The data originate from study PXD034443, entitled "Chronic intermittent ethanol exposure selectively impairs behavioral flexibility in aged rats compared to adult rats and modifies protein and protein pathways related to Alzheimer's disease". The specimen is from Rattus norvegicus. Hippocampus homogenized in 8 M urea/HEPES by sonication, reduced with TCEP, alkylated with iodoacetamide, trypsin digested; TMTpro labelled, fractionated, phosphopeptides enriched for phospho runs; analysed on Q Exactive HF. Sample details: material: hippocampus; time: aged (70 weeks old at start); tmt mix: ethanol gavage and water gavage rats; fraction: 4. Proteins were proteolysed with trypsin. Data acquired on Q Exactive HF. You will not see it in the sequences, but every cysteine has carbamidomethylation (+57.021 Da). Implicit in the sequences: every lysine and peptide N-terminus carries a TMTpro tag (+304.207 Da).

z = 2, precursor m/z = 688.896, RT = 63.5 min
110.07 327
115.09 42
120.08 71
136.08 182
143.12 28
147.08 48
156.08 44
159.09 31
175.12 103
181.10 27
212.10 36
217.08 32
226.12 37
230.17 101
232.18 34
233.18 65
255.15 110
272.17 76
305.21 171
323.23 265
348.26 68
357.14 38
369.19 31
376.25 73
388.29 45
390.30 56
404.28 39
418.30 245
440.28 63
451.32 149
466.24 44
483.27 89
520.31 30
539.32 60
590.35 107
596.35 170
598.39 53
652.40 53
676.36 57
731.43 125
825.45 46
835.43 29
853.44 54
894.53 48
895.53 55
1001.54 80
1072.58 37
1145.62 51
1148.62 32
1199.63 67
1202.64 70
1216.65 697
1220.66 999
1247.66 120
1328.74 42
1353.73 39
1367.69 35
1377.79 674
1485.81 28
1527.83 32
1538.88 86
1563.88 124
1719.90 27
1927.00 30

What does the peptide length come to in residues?
It contains 9 residues.

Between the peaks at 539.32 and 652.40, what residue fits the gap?
Measured gap 113.08 versus residue mass 113.08: a match to leucine or isoleucine (L/I).

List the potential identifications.
1) AYLEIPNPR [0.99]

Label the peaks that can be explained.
[(136.08, "imm Y"), (175.12, "y(1)"), (255.15, "y(2)-NH3"), (272.17, "y(2)"), (305.21, "tag ion"), (348.26, "a(1)"), (369.19, "y(3)-NH3"), (376.25, "b(1)"), (466.24, "y(4)-NH3"), (483.27, "y(4)"), (539.32, "b(2)"), (596.35, "y(5)"), (652.40, "b(3)"), (894.53, "b(5)"), (1001.54, "y(8)")]

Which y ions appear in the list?
y1, y2, y4, y5 and y8.

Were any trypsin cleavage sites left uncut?
Zero.

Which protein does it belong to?
Citron rho-interacting kinase (Cit, E9PSL7), residues 1890 to 1898.

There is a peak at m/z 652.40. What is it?
m/z 652.40 is labelled b(3), which refers to the first 3 residues (AYL), charge 1+.